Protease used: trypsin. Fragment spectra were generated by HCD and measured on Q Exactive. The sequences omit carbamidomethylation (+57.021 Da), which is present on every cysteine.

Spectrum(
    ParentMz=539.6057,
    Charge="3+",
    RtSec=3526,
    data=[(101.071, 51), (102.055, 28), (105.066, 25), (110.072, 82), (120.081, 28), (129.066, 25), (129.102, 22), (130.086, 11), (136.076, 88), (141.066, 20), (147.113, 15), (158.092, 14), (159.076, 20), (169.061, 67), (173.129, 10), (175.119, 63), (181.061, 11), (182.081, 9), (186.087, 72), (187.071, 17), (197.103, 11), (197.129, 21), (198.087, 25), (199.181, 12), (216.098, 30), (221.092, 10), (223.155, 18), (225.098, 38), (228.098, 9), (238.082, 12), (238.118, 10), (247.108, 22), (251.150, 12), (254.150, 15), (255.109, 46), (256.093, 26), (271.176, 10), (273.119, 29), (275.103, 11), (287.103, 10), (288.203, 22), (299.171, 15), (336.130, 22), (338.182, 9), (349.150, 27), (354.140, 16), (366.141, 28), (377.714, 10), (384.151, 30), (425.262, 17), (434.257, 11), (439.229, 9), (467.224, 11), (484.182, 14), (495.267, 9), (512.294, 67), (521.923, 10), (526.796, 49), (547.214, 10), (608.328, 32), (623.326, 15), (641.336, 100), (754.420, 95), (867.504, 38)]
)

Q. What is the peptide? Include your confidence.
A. EGSQYGQIIESHIR, almost certain, 99%

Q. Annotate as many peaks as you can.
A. y5 (641.336); y6 (754.420); immonium Y (136.076); immonium H (110.072); int. GQ (186.087); b2-H2O (169.061); y4 (512.294); y1 (175.119); immonium Q (101.071); y9++ (526.796); int. GSQ-H2O (255.109); int. SH (225.098); y7 (867.504); y10++ (608.328); int. SQ (216.098); b4-H2O (384.151); int. GSQ (273.119); a1 (102.055); int. QYG (349.150); b3-H2O (256.093); int. SQ-H2O (198.087); int. ESH-H2O (336.130); y2 (288.203); a2 (159.076); int. HI-CO (223.155); b2 (187.071); y3 (425.262); int. ESH (354.140); y5-H2O (623.326); int. GQI (299.171); y1-NH3 (158.092); int. HI (251.150); int. IESH (467.224); y7++ (434.257); int. SH-CO (197.103); y2-NH3 (271.176); int. YG (221.092); b5-H2O (547.214); y6++ (377.714); int. SHI (338.182); y4-NH3 (495.267)